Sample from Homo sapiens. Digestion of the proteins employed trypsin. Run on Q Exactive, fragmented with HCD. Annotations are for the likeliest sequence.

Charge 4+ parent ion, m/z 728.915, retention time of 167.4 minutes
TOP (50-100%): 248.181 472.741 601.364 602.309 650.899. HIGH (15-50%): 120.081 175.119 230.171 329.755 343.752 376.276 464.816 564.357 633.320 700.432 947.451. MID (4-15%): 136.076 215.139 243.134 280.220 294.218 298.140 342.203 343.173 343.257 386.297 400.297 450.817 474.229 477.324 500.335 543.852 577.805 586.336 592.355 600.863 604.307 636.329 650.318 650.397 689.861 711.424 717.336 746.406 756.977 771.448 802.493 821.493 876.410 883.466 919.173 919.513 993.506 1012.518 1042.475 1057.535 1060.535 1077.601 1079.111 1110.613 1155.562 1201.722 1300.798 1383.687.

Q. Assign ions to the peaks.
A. 175.119: y1 +R | 602.309: y5 | 717.336: y6 +D | 472.741: y8^2+ +AR | 636.329: y11^2+ +VLD | 1057.535: y19^2+ | 294.218: b1^2+ +[TMT6plex]-K[TMT6plex] | 343.752: b2^2+ +V | 400.297: b3^2+ +I | 464.816: b4^2+ +E | 500.335: b5^2+ +A | 543.852: b6^2+ +S | 1201.722: b7 +D | 601.364: b7^2+ | 1300.798: b8 +V | 650.899: b8^2+ | 700.432: b9^2+ +V | 756.977: b10^2+ +L | 821.493: b11^2+ +E | 1042.475: y9-17 | 1155.562: y10-17 | 592.355: b7-18^2+ | 215.139: internal-IE-28 | 243.134: internal-IE | 342.203: internal-VIE | 343.173: internal-DAR | 230.171: cleaved tag

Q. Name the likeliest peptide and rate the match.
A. [TMT6plex]-K[TMT6plex]VIEASDVVLEVLDARDPLGC[Carbamidomethyl]R - very high, 99%